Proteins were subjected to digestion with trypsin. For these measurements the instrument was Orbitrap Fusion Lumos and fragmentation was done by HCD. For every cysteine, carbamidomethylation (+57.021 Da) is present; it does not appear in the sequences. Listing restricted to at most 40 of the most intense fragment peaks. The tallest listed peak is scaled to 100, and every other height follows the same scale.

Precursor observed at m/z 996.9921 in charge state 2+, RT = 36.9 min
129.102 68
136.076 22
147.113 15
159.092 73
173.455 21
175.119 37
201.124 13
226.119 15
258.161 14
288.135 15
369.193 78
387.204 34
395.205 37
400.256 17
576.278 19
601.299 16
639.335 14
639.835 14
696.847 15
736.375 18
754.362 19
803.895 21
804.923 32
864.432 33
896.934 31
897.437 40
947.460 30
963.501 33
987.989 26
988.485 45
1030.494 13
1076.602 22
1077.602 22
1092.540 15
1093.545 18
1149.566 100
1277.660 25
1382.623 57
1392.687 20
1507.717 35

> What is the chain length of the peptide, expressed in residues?
Residues: 17.

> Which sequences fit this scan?
VTWVDDKGEVQNNIGYR (prob. 0.99)

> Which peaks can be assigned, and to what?
136.076: immonium Y
159.092: immonium W
175.119: y1
201.124: b2
288.135: internal TW
369.193: b3-H2O
387.204: b3
395.205: y3
601.299: b5
639.335: y11++
639.835: y11++ M+1
696.847: y12++
736.375: y6
754.362: y13++
803.895: y14++
864.432: y7
896.934: y15++
897.437: y15++ M+1
947.460: y16++
963.501: y8
987.989: precursor-H2O++
988.485: precursor-NH3++
1030.494: b9
1092.540: y9
1093.545: y9 M+1
1149.566: y10
1277.660: y11
1392.687: y12
1507.717: y13

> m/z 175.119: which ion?
The peak at m/z 175.119 is assigned to y1, which represents the last residue (R), charge 1+.

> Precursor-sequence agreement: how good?
The error is -0.2 ppm relative to the theoretical m/z of 996.9923.